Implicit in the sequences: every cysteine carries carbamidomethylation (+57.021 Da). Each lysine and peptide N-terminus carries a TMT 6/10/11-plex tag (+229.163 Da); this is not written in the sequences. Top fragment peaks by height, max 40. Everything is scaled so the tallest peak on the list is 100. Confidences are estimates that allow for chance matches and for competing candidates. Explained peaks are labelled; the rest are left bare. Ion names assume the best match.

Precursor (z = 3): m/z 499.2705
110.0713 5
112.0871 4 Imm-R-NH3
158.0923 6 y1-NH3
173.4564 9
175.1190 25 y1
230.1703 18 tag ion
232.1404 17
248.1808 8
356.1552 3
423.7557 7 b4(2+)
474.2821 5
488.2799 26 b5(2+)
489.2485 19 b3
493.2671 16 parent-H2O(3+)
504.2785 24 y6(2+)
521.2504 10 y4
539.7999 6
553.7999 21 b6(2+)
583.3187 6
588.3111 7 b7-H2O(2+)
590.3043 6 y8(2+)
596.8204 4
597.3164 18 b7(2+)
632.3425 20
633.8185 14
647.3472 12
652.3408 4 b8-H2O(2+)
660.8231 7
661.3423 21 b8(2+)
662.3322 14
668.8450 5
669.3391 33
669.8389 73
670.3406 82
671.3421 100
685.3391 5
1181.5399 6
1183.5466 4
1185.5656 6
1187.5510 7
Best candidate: SGDKQ[+0.9840]MSQR
How sure: confident
Mods: deamidation on Q5 | Chemical formula: C55[13C]8H108N16[15N]2O21S | Theoretical neutral mass: 1494.7866 Da | Precursor mass error: +2.0 ppm | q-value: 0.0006 | Protein match: A-kinase anchor protein 4 (AKAP4, Q5JQC9) | Protein's organism: Homo sapiens

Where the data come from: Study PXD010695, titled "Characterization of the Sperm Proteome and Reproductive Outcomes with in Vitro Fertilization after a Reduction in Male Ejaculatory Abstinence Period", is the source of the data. The sample was obtained from Homo sapiens. Sample conditions: material: sperm from semen; clinical group: normal. Digestion protease: trypsin. Measured on Orbitrap Fusion (HCD).